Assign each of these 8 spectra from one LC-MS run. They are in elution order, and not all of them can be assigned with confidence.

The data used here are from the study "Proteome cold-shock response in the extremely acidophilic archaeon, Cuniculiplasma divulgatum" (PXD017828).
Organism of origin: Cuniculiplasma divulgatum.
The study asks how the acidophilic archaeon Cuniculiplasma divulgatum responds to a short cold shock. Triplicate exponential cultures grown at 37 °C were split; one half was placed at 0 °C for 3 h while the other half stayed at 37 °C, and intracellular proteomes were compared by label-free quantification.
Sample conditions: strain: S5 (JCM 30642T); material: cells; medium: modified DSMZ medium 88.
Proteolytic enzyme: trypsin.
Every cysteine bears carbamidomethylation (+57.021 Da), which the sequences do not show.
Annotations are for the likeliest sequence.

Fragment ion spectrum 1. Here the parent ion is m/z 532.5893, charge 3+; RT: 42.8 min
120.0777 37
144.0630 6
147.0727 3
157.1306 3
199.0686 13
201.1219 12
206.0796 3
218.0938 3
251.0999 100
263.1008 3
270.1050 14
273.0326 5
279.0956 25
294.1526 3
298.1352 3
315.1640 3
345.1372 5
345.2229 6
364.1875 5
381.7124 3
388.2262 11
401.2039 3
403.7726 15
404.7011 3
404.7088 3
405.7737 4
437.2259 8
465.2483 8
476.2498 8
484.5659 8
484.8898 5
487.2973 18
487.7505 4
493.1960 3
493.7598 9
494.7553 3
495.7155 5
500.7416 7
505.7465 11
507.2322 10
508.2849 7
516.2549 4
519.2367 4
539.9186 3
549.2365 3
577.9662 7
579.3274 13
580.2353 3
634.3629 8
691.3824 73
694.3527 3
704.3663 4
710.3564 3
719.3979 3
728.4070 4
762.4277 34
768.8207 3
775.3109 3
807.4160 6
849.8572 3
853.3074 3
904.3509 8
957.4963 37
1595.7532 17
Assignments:
* 345.2229 = y3
* 508.2849 = y4
* 579.3274 = y5
* 775.3109 = b7
* 904.3509 = b8
* 1595.7532 = prec
Call: GSEEEKDEIAYVAR - probable
Calculated mass: 1594.7475 Da; Matched intensity: 8%; Bond coverage: 5 of 13; Protein's organism: Cuniculiplasma divulgatum; Order not fixed by the main ion series: G1-D7, V12-R14

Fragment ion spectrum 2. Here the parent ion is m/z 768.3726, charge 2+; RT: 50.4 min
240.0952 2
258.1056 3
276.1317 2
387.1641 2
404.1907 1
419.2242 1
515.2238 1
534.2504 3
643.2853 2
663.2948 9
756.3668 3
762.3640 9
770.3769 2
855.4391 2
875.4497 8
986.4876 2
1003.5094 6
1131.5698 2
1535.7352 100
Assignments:
* 240.0952 = b2-H2O
* 258.1056 = b2
* 387.1641 = b3-H2O
* 404.1907 = internal QFQ
* 419.2242 = y4
* 515.2238 = b4-H2O
* 534.2504 = y5
* 643.2853 = b5-H2O
* 663.2948 = y6
* 756.3668 = b6-H2O
* 762.3640 = y7
* 855.4391 = b7-H2O
* 875.4497 = y8
* 986.4876 = y9-NH3
* 1003.5094 = y9
* 1131.5698 = y10
* 1535.7352 = prec
Call: EQFQQLVEDNASK - secure
Calculated mass: 1534.7264 Da; Matched intensity: 98%; Bond coverage: 8 of 12; Protein's organism: Cuniculiplasma divulgatum; Order not fixed by the main ion series: E1-Q2, N10-K13

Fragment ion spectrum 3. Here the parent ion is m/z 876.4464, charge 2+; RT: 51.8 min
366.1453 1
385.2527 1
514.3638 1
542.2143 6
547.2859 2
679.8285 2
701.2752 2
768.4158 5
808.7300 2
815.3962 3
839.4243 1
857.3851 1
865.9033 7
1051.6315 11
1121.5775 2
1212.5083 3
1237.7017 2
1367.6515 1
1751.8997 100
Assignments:
* 385.2527 = y3
* 701.2752 = b7
* 768.4158 = y14²⁺
* 1051.6315 = y9
* 1237.7017 = y11
* 1367.6515 = b13
* 1751.8997 = prec
Call: TDPNSGEPLTQNIPLR - probable
Calculated mass: 1750.8850 Da; Matched intensity: 79%; Bond coverage: 4 of 15; Protein's organism: Cuniculiplasma divulgatum; Order not fixed by the main ion series: T1-D2, P3-S5, G6-E7, P8-I13, P14-R16

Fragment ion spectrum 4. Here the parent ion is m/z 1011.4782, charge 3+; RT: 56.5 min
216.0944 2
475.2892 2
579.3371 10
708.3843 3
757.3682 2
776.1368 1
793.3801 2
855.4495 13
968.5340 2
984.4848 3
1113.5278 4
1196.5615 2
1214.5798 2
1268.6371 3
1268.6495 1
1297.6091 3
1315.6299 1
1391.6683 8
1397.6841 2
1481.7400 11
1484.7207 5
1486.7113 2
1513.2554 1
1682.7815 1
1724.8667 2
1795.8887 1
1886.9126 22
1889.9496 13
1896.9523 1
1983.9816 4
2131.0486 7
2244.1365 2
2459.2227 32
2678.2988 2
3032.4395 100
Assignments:
* 579.3371 = y5
* 708.3843 = y6
* 793.3801 = y14²⁺
* 855.4495 = y7
* 968.5340 = y8
* 984.4848 = b9-H2O
* 1113.5278 = b10-H2O
* 1214.5798 = b11-H2O
* 1268.6371 = y11
* 1315.6299 = b12-H2O
* 1397.6841 = y12
* 1484.7207 = y13
* 1682.7815 = y15-NH3
* 3032.4395 = prec
Call: EPEPALHVEETTNTSEGDQIFEPHGLR - probable
Calculated mass: 3031.4159 Da; Matched intensity: 55%; Bond coverage: 8 of 26; Order not fixed by the main ion series: E1-N13, G17-Q19, P23-R27

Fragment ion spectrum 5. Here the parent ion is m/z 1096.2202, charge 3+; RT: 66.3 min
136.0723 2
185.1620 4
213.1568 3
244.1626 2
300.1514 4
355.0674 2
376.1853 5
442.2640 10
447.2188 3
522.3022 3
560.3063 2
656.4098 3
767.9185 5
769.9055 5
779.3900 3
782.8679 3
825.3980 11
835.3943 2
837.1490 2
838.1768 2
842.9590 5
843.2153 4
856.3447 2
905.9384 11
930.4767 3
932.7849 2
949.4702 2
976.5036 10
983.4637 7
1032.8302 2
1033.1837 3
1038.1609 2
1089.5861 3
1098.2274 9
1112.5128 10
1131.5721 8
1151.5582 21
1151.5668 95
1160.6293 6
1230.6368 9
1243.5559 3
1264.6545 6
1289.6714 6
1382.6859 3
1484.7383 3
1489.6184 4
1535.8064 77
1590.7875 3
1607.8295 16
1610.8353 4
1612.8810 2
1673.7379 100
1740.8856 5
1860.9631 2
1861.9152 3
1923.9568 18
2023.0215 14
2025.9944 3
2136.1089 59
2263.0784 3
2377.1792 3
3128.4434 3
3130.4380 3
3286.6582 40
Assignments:
* 185.1620 = a2
* 213.1568 = b2
* 779.3900 = b15-H2O²⁺
* 930.4767 = b18²⁺
* 1151.5582 = y11
* 1151.5668 = y22-H2O²⁺
* 1264.6545 = y12
* 1382.6859 = b26-H2O²⁺
* 1484.7383 = y14
* 2023.0215 = b19
* 2136.1089 = b20
* 3286.6582 = prec
Call: IVPDVVTDQTAAHDLNLGYIPEGYTVESAAK - uncertain

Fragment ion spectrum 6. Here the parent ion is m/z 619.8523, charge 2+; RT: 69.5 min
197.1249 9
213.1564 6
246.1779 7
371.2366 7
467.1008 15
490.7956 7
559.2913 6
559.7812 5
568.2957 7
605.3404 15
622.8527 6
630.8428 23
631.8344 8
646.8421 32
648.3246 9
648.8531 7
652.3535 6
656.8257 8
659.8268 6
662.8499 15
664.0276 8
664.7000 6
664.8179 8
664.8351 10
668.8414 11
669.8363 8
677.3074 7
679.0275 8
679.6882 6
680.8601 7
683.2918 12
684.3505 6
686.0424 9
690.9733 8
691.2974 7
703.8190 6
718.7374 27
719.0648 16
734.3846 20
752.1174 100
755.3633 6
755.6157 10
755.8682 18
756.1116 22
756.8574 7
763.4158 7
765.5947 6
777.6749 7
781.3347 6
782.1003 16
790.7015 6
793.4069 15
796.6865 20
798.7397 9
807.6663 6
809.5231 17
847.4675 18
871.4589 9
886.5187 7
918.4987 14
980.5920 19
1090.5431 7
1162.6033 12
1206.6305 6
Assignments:
* 197.1249 = a2
* 246.1779 = y2
* 886.5187 = y8
Call: [Gln->pyro-Glu]-QIQEEILGVVK - uncertain

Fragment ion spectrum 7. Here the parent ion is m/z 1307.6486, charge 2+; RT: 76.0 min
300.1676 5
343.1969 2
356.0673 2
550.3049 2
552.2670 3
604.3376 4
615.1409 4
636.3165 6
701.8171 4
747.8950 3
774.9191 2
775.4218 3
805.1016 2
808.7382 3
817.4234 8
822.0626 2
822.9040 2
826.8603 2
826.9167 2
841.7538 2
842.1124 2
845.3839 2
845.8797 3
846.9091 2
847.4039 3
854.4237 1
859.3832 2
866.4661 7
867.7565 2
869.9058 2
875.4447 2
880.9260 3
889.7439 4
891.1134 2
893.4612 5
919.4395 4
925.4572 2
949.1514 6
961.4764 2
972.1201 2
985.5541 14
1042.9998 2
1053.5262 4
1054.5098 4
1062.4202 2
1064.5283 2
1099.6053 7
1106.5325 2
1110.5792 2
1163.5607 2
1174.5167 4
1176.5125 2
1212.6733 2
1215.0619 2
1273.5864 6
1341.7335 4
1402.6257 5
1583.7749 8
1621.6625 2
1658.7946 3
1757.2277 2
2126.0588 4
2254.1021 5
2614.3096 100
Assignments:
* 300.1676 = b2
* 775.4218 = y7
* 985.5541 = y9
* 1099.6053 = y10
* 1174.5167 = b9
* 1212.6733 = y11
* 1273.5864 = b10
* 1341.7335 = y12
* 1402.6257 = b11
* 2614.3096 = prec
Call: IWVEEDCELVEINPLVITEEGK - probable
Calculated mass: 2613.2884 Da; Matched intensity: 49%; Bond coverage: 7 of 21; Protein's organism: Cuniculiplasma divulgatum; Order not fixed by the main ion series: I1-W2, V3-L9, P14-L15, V16-K22

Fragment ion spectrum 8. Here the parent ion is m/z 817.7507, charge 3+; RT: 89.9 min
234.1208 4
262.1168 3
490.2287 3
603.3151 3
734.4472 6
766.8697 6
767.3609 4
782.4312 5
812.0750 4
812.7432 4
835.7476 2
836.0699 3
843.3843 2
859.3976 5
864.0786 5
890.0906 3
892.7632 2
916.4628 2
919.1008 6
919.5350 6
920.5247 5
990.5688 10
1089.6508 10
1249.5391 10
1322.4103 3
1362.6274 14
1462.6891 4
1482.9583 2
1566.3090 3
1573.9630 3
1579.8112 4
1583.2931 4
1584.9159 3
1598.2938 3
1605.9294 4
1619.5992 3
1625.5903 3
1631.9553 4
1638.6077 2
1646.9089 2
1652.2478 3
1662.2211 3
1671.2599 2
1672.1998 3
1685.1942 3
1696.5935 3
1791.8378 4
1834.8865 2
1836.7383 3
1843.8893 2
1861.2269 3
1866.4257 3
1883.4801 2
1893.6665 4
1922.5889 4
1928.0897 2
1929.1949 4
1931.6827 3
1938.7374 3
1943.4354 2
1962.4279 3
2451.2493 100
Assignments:
* 234.1208 = a2
* 262.1168 = b2
* 490.2287 = b4
* 603.3151 = b5
* 734.4472 = y6
* 812.0750 = prec-NH3³⁺
* 916.4628 = y18-NH3²⁺
* 919.5350 = y8
* 990.5688 = y9
* 1089.6508 = y10
* 1249.5391 = b12
* 1362.6274 = b13
* 2451.2493 = prec
Call: NFLDLGGTDNSDIVANAFDLVLK - probable
Calculated mass: 2450.2329 Da; Matched intensity: 52%; Bond coverage: 8 of 22; Protein's organism: Cuniculiplasma divulgatum; Order not fixed by the main ion series: N1-F2, L3-D4, G6-D12, N16-A17, F18-K23